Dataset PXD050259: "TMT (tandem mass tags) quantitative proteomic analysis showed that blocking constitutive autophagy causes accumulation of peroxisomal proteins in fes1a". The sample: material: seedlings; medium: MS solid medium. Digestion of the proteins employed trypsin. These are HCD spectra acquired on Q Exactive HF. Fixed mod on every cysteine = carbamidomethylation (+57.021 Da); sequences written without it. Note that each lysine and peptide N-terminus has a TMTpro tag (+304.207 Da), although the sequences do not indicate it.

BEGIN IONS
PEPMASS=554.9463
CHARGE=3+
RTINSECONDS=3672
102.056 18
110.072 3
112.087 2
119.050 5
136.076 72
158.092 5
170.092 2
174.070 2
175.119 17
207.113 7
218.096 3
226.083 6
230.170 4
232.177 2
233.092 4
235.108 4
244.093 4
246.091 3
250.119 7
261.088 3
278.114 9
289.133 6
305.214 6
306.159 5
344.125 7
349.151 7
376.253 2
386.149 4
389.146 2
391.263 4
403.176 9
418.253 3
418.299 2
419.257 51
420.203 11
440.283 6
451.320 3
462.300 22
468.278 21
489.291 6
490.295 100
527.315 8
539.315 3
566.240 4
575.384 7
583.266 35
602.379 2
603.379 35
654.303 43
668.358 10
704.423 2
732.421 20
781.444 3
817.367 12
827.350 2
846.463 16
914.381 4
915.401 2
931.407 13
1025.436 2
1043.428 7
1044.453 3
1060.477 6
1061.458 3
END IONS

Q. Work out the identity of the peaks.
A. imm E (102.056), imm R-NH3 (112.087), imm Y (136.076), y1-NH3 (158.092), y1 (175.119), internal-YA-CO (207.113), internal-NM-CO (218.096), internal-EN-H2O (226.083), internal-YA (235.108), internal-EN (244.093), internal-NM (246.091), internal-NY-CO (250.119), internal-NY (278.114), y2-NH3 (289.133), cleaved tag (305.214), y2 (306.159), internal-NYA (349.151), a1 (391.263), y3-NH3 (403.176), b1 (419.257), y3 (420.203), a2 (462.300), b2 (490.295), y4-NH3 (566.240), a3 (575.384), y4 (583.266), b3 (603.379), y5 (654.303), a4 (704.423), b4 (732.421), y6 (817.367), b5 (846.463), y7-NH3 (914.381), y7 (931.407), y8-NH3 (1043.428)

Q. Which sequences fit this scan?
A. NALENYAYNMR
Probability correct: 99%

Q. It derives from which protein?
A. Heat shock 70 kDa protein 3 (HSP70-3, O65719), residues 546 to 556; it is shared, with other genes numbering 5.

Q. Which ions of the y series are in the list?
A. y1, y2, y3, y4, y5, y6 and y7.